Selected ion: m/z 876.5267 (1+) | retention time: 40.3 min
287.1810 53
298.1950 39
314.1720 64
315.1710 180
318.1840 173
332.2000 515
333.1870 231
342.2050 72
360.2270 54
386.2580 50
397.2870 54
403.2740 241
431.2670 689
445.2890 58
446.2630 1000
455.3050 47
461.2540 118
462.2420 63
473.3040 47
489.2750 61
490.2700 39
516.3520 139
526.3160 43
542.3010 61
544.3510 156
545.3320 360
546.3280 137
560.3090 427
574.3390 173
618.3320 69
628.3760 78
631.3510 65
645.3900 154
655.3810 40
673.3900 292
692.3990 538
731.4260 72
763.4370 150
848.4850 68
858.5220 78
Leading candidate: IAFVLEGK
Chance of being right: 0.99
Formula: C42H69N9O11
Error: +8.9 ppm
Matched intensity: 72%
Bond coverage: 6 of 7
Protein: Trans-Golgi network integral membrane protein 2 (TGOLN2, O43493)
Protein positions: 410-417
Species: Homo sapiens
Order not fixed by the main ion series: G7-K8
Fragment matches: 315.1710 is y3-18; 318.1840 is AFV internal; 332.2000 is b3; 342.2050 is VLE internal; 360.2270 is FVL internal; 403.2740 is a4; 431.2670 is b4; 446.2630 is y4; 489.2750 is FVLE internal; 490.2700 is FVLE internal M+1; 516.3520 is a5; 544.3510 is b5; 545.3320 is y5; 546.3280 is y5 M+1; 645.3900 is a6; 655.3810 is b6-18; 673.3900 is b6; 692.3990 is y6; 763.4370 is y7

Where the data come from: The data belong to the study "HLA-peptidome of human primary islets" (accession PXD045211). The origin of the sample is Homo sapiens. Recorded for this sample: material: pancreatic islets; clinical group: non-diabetic donor; treatment: none (untreated); extract: HLA class I-bound peptides (W6/32 immunoprecipitation). Which protease was used? None; the peptides were measured undigested. The instrument used was timsTOF SCP.